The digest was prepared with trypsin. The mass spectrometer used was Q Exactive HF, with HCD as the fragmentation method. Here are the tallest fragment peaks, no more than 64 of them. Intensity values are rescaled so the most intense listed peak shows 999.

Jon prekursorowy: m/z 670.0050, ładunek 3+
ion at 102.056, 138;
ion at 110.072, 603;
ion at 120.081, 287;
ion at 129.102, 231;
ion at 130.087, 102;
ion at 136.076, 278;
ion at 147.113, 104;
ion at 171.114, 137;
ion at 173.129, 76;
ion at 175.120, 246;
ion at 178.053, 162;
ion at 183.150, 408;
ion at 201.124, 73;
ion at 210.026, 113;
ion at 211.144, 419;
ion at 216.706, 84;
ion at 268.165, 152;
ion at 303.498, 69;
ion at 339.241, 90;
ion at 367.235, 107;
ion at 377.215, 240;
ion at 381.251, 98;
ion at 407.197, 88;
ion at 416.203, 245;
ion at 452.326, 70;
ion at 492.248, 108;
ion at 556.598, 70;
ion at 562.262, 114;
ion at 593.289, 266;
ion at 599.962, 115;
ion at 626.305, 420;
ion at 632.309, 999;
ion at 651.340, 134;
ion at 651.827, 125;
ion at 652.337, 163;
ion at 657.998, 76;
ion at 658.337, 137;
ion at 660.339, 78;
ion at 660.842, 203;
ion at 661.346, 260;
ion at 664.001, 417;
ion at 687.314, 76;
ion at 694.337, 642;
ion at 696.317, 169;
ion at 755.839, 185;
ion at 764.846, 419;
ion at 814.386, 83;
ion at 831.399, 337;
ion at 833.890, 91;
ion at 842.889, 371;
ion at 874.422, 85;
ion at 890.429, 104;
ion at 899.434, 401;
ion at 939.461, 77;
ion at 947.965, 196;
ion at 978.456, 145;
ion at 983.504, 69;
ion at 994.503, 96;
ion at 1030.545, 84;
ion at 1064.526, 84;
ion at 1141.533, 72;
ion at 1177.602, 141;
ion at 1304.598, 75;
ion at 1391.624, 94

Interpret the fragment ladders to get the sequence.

From precursor m/z 670.0050 and charge 3+, the neutral mass comes to 2006.993 Da.

Stepping through the y ions from the C-terminus, beginning from water plus a proton (19.018):
y1 175.120: +156.102 = R
y3 377.215: +202.095 = a gap, perhaps A + M, or T + T
y4 492.248: +115.033 = D
y5 593.289: +101.041 = T
y6 694.337: +101.048 = T
y7 831.399: +137.062 = H
y8 978.456: +147.057 = F
y9 1141.533: +163.077 = Y
y10 1304.598: +163.065 = Y
y11 1391.624: +87.026 = S
Delta (MH+ - last y): 616.38 = an unread stretch

b series, reading in from the N-terminus, initial value a proton (1.007):
b2 211.144: +210.137 = a gap, perhaps L/I + P
b4 381.251: +170.107 = a gap, perhaps A + V, or G + L/I
b? 1030.545: +649.294 = an unread stretch
b? 1177.602: +147.057 = F

Between the cleavages of b 381.251 and y 1391.624, by the precursor mass: 236.13 = a gap, perhaps H + V

Result: [210.137][170.107][236.13]SYYFHTTD[202.095]R, incomplete where a mass is shown.

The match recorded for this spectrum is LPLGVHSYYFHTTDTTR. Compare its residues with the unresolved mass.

210.137 = LP (calculated 210.137)
170.107 = LG (calculated 170.106)
236.13 = VH (calculated 236.127)
202.095 = TT (calculated 202.095)
Calculated mass 2006.985 Da; observed 2006.993 Da.

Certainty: secure
Marked peaks: y1 (175.120), y3 (377.215), y4 (492.248), y5 (593.289), y6 (694.337), y7 (831.399), y7^2+ (416.203), y8 (978.456), y9 (1141.533), y10 (1304.598), y11 (1391.624), y11^2+ (696.317), y12^2+ (764.846), y13^2+ (814.386), y14^2+ (842.889), y15^2+ (899.434), y15^3+ (599.962), y16^2+ (947.965), y16^3+ (632.309), b2 (211.144), b4 (381.251), b9 (1030.545), b10 (1177.602), y7-H2O^2+ (407.197), y9-H2O^2+ (562.262), y11-H2O^2+ (687.314), y12-H2O^2+ (755.839), y14-H2O^2+ (833.890), y15-H2O^2+ (890.429), y16-NH3^2+ (939.461), a2 (183.150), precursor-H2O^3+ (664.001), int. LG (171.114), int. PLG (268.165), int. PLGV (367.235), H immonium (110.072), F immonium (120.081), Y immonium (136.076)